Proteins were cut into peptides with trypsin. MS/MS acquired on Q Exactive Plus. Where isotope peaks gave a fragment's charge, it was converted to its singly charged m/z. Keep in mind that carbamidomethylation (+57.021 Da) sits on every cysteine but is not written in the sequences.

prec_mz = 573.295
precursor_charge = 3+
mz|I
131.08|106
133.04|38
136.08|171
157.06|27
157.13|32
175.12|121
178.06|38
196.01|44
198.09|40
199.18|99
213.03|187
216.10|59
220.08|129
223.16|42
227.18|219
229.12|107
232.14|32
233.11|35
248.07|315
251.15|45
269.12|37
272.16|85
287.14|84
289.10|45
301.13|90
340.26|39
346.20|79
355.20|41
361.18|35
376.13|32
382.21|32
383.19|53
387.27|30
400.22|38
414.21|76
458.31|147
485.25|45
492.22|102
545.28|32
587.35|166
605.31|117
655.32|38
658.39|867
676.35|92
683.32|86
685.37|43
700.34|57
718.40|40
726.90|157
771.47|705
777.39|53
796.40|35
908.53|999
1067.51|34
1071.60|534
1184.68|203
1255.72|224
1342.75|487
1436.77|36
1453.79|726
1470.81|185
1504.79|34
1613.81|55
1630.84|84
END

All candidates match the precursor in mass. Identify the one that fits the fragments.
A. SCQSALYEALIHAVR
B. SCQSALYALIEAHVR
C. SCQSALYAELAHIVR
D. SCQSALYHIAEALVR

D, which is SCQSALYHIAEALVR. The counts of b and y ions that match are 10 for A, 10 for B, 11 for C and 15 for D.

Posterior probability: 0.99
Peak identities:
y1 175.12
y3 387.27
y4 458.31
y5 587.35
y6 658.39
y7 771.47
y8 908.53
y9 1071.60
y10 1184.68
y11 1255.72
y12 1342.75
y13 1470.81
y14 1630.84
b2 248.07
b3 376.13
y13-NH3 1453.79
y13-H2O++ 726.90
y14-NH3 1613.81
a2 220.08
int. QS-H2O 198.09
int. QS 216.10
int. HI-CO 223.16
int. HI 251.15
int. QSA-H2O 269.12
int. SAL 272.16
int. QSA 287.14
int. CQ 289.10
int. YH 301.13
int. QSAL 400.22
int. LYH 414.21
int. ALYH 485.25
imm(C(cam)) 133.04
imm(Y) 136.08